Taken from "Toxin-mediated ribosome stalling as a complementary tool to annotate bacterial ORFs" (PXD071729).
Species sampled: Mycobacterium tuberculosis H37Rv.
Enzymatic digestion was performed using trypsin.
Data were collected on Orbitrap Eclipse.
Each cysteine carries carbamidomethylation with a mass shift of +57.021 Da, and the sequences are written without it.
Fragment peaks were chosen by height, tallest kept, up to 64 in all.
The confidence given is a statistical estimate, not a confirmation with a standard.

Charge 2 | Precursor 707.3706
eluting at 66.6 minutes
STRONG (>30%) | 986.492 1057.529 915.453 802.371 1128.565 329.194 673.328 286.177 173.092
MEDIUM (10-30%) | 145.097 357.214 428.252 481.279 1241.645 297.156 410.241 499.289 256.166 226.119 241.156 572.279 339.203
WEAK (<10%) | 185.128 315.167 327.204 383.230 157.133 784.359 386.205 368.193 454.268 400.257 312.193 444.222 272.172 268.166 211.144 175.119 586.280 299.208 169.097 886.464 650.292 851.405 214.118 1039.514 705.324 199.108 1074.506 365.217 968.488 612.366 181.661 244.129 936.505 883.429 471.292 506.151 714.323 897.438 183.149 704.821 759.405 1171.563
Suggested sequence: TALAAALETQDGPR [99%]
Modifications: none | Calculated mass: 1412.7260 Da | Precursor mass error: +0.5 ppm | Cleavages seen: 12 of 13 | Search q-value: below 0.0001 | From protein: Phenolphthiocerol/phthiocerol polyketide synthase subunit E (ppsE, P9WQE1) | Residues: 473-486
Explained peaks:
145.097,a2
157.133,internal AL-CO
173.092,b2
175.119,y1
185.128,internal AL
214.118,internal AAA
256.166,internal ALA
268.166,b3-H2O
272.172,y2
286.177,b3
327.204,internal ALAA
329.194,y3
339.203,b4-H2O
357.214,b4
400.257,a5
410.241,b5-H2O
428.252,b5
444.222,y4
471.292,a6
481.279,b6-H2O
499.289,b6
572.279,y5
673.328,y6
784.359,y7-H2O
802.371,y7
897.438,y8-H2O
915.453,y8
968.488,y9-H2O
986.492,y9
1039.514,y10-H2O
1057.529,y10
1128.565,y11
1241.645,y12